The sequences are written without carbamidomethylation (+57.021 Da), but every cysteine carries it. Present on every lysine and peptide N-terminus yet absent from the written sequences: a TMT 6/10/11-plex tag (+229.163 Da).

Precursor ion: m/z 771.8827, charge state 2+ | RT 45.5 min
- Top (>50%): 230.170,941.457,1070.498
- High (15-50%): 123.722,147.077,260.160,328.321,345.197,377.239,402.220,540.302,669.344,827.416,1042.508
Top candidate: FYETGNEVNLQ - 99%
Calculated monoisotopic mass: 1541.7565 Da | Error: -3.6 ppm | Taxon: Danio rerio | Measured neutral mass: 1541.751 Da | Peptide ends: one end was not made by the enzyme | Stretches of unproven order: T4-G5, V8-N9
Assignments:
ion	m/z
y1	147.077
intact tag	230.170
y2	260.160
b1	377.239
b2	540.302
b3	669.344
b5	827.416
b6	941.457
a7	1042.508
b7	1070.498

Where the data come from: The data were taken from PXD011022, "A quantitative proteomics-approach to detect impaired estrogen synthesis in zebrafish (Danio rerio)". This sample is of Danio rerio origin. Sample details: material: liver; time: 21 days exposure. The proteins were cleaved with trypsin. Acquisition was done on Q Exactive.